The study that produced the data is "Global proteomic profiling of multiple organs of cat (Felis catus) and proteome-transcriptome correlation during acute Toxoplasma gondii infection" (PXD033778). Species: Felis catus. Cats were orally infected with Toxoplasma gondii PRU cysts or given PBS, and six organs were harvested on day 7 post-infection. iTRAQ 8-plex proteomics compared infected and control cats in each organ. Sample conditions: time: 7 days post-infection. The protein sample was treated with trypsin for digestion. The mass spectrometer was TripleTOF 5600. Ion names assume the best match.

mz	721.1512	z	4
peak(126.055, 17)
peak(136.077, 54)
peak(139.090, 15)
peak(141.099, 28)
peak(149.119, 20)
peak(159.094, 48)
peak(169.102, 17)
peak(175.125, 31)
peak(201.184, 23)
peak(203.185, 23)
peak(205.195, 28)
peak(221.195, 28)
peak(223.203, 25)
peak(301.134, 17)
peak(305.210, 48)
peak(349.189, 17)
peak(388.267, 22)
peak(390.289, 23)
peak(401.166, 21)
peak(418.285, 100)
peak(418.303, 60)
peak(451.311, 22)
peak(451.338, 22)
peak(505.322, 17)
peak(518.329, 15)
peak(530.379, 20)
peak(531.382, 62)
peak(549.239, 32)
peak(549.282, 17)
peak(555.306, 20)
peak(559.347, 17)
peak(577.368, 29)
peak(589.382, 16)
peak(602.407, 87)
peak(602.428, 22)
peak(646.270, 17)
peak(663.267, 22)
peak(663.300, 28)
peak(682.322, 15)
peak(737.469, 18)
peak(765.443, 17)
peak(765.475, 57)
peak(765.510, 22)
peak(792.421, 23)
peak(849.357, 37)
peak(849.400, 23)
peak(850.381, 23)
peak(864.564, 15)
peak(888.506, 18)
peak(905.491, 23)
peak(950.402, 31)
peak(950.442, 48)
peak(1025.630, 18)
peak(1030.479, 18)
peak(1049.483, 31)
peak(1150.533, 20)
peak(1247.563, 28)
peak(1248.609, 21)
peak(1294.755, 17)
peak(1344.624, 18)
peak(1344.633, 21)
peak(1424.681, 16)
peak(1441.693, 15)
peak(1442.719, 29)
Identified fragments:
y4	549.239
y5	663.300
y6	849.357
y7	950.402
y8	1049.483
y9	1150.533
y10	1247.563
y11	1344.633
y12	1441.693
b1	418.303
b2	531.382
b3	602.428
b4	765.475
b5	864.564
y5-NH3	646.270
y12-NH3	1424.681
Imm-Y	136.077
Imm-W	159.094
cleaved tag	305.210
Rank 1: (+304.21)-IIAYVSGK(+304.21)PPPTVTWNMNER, 99%
Chemical formula: C117[13C]14H209N33[15N]2O35S | Precursor error: -0.8 ppm | Bond coverage: 14 of 19 | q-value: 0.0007 | From protein: Titin (TTN, A0ABI8A553) | Species: Felis catus | Precursor neutral mass: 2880.576 Da